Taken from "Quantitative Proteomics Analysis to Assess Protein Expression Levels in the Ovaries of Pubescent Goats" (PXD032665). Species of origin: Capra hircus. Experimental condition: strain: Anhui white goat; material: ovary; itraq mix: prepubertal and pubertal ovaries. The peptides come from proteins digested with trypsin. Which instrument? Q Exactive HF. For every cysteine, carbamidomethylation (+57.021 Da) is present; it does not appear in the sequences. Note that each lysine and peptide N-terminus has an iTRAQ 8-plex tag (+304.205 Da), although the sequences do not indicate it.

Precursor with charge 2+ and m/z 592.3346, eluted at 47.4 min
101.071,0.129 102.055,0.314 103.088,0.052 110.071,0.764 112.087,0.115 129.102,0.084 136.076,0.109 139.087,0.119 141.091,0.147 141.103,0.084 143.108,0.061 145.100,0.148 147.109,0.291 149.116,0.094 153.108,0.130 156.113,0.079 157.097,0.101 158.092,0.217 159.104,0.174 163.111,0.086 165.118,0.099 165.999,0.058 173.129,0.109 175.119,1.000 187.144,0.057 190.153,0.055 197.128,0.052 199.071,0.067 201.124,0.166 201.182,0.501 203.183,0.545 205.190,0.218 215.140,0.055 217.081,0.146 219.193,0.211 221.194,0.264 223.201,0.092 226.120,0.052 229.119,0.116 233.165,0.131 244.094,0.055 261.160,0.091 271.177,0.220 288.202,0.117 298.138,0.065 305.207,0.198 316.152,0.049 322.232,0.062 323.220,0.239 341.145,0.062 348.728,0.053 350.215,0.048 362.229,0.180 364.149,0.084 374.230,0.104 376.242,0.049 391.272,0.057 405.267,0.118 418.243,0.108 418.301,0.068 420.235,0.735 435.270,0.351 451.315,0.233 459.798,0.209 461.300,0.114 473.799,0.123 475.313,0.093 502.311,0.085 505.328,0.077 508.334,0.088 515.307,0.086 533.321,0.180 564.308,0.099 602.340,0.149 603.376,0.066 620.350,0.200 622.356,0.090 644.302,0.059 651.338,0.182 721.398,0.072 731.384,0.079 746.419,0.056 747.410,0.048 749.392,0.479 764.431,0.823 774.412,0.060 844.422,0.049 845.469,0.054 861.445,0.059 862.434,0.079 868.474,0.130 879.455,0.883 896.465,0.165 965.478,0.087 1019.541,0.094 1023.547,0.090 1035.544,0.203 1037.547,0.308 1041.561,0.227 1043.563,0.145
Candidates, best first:
  DLSEFLR (confident, 99%)
Mods: only the fixed ones; Formula: C46[13C]7H86N13[15N]O16; Precursor mass error: -0.4 ppm; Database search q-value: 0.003; Measured neutral mass: 1182.655 Da; Residues whose order the peaks leave open: none
Matched peaks:
m/z 175.119: y1
m/z 288.202: y2
m/z 435.270: y3
m/z 564.308: y4
m/z 651.338: y5
m/z 764.431: y6
m/z 420.235: b1
m/z 533.321: b2
m/z 620.350: b3
m/z 749.392: b4
m/z 896.465: b5
m/z 158.092: y1-NH3
m/z 271.177: y2-NH3
m/z 418.243: y3-NH3
m/z 746.419: y6-H2O
m/z 747.410: y6-NH3
m/z 515.307: b2-H2O
m/z 602.340: b3-H2O
m/z 731.384: b4-H2O
m/z 505.328: a2
m/z 721.398: a4
m/z 868.474: a5
m/z 364.149: SEF internal
m/z 102.055: immonium E
m/z 112.087: immonium R-NH3